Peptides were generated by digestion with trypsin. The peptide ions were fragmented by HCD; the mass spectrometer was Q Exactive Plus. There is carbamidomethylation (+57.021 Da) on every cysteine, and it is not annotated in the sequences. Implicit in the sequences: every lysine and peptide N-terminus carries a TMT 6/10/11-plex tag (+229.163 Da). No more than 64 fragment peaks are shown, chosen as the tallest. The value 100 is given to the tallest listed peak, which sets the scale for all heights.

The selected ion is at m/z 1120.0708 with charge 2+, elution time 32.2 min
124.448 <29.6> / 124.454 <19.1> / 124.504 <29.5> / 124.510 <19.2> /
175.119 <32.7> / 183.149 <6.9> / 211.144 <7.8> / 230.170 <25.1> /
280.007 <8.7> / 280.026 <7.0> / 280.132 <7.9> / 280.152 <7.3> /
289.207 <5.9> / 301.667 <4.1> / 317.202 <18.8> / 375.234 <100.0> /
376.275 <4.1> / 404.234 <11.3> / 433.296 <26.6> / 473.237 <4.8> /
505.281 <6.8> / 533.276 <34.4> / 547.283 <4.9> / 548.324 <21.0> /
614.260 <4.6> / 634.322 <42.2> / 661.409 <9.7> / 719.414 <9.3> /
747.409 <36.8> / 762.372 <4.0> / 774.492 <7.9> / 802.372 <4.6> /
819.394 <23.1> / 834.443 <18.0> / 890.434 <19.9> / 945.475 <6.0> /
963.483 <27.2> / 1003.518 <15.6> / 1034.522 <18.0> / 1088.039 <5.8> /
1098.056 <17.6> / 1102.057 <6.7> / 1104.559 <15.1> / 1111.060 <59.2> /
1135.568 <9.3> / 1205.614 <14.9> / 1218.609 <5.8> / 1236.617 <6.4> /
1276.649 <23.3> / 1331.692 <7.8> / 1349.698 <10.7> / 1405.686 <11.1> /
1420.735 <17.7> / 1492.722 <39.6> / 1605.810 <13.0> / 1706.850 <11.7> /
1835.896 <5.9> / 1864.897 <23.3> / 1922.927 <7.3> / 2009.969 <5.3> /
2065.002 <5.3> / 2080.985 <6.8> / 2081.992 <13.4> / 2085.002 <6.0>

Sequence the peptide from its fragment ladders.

A neutral mass of 2238.127 Da follows from the precursor at m/z 1120.0708 with charge 2+.

The y ions, taken from the C-terminus, build up from water plus a proton (19.018):
y1 175.119: +156.101 = R
y3 375.234: +200.115 = a mass that would fit L/I + S, or T + V
y5 547.283: +172.049 = a mass that would fit D + G
y7 762.372: +215.089 = a mass that would fit N + T, or Q + S
y8 819.394: +57.022 = G
y9 890.434: +71.040 = A
y10 1003.518: +113.084 = L/I
y11 1104.559: +101.041 = T
y12 1205.614: +101.055 = T
y13 1276.649: +71.035 = A
y14 1405.686: +129.037 = E
y15 1492.722: +87.036 = S
y17 1706.850: +214.128 = a mass that would fit L/I + T
y18 1835.896: +129.046 = E
y19 1922.927: +87.031 = S
From the last y ion to the intact peptide (MH+): 316.21 = S with the terminal +229.16

Starting from a proton (1.007), the b series reads from the N-terminus:
b1 317.202: +316.195 = S with the terminal +229.16
b2 404.234: +87.032 = S
b3 533.276: +129.042 = E
b4 634.322: +101.046 = T
b5 747.409: +113.087 = L/I
b6 834.443: +87.034 = S
b7 963.483: +129.040 = E
b8 1034.522: +71.039 = A
b9 1135.568: +101.046 = T
b10 1236.617: +101.049 = T
b11 1349.698: +113.081 = L/I
b12 1420.735: +71.037 = A
b14 1605.810: +185.075 = a mass that would fit A + N, or G + Q
b 1864.897: +259.087 = a mass that would fit C(+57.02) + V, or M + Q
b 2065.002: +200.105 = a mass that would fit L/I + S, or T + V
Remaining mass between the last b ion and MH+ - H2O: 156.12 = R

b 1605.810 plus y 762.372 differs from the neutral mass plus two protons by 128.04 = Q
b 1605.810 plus y 547.283 differs from the neutral mass plus two protons by 87.05 = S

From these steps alone: SSETLSEATTLAGQS{172.049}{200.105}R. Each L may be isoleucine.

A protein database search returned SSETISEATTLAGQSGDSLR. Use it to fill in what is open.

GD weighs 172.048, for the gap of 172.049.
SL weighs 200.116, for the gap of 200.105.
The peptide's calculated mass is 2238.118 Da.

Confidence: very high
Labelled peaks:
| m/z | ion |
|---|---|
| 175.12 | y1 |
| 375.23 | y3 |
| 547.28 | y5 |
| 762.37 | y7 |
| 819.39 | y8 |
| 890.43 | y9 |
| 1003.52 | y10 |
| 1104.56 | y11 |
| 1205.61 | y12 |
| 1276.65 | y13 |
| 1405.69 | y14 |
| 1492.72 | y15 |
| 1706.85 | y17 |
| 1835.90 | y18 |
| 1922.93 | y19 |
| 317.20 | b1 |
| 404.23 | b2 |
| 533.28 | b3 |
| 634.32 | b4 |
| 747.41 | b5 |
| 834.44 | b6 |
| 963.48 | b7 |
| 1034.52 | b8 |
| 1135.57 | b9 |
| 1236.62 | b10 |
| 1349.70 | b11 |
| 1420.74 | b12 |
| 1605.81 | b14 |
| 1864.90 | b17 |
| 2065.00 | b19 |
| 473.24 | y4-NH3 |
| 802.37 | y8-NH3 |
| 945.48 | b7-H2O |
| 1218.61 | b10-H2O |
| 1331.69 | b11-H2O |
| 289.21 | a1 |
| 505.28 | a3 |
| 719.41 | a5 |
| 1111.06 | prec-H2O^2+ |
| 230.17 | cleaved tag |